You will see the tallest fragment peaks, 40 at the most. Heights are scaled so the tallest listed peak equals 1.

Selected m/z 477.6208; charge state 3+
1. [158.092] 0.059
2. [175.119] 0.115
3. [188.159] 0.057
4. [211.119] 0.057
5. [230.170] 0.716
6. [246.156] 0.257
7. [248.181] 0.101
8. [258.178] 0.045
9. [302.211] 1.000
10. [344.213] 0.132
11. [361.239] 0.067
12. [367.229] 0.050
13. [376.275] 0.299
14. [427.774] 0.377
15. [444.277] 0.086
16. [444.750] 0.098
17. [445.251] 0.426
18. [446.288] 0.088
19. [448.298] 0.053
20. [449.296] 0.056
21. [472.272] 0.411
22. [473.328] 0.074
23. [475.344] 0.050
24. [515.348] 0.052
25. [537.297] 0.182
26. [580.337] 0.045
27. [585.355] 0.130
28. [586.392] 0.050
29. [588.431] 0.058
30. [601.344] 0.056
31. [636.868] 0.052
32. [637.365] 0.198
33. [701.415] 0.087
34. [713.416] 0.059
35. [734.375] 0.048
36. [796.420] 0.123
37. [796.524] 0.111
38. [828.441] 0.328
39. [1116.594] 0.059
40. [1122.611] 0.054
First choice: (tmt)-NQIQDARK(tmt), probability 99%
Mods: a TMT 6/10/11-plex tag on the N-terminus and a TMT 6/10/11-plex tag on K8; Chemical formula: C55[13C]8H109N17[15N]2O18; Calculated monoisotopic mass: 1429.8407 Da; Matched intensity: 53%; Bond coverage: 6 of 7; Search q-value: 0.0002; Order not fixed by the main ion series: A6-R7
Explained peaks: 230.170 (intact tag), 258.178 (y2-NH3++), 302.211 (y3++), 344.213 (b1+), 376.275 (y1+), 444.277 (a2+), 472.272 (b2+), 515.348 (y2-NH3+), 585.355 (b3+), 586.392 (y3-NH3+), 701.415 (y4-NH3+), 713.416 (b4+), 828.441 (b5+)

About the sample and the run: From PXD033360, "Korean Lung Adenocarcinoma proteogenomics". Sampled organism(s): Homo sapiens. Experimental condition: material: lung tissue; clinical group: never-smoker lung adenocarcinoma without EGFR or ALK alteration; extract: tryptic peptides, high-pH reversed-phase fraction, global proteome; fraction: 16. Proteolytic enzyme: trypsin. Which instrument and fragmentation? Q Exactive and HCD.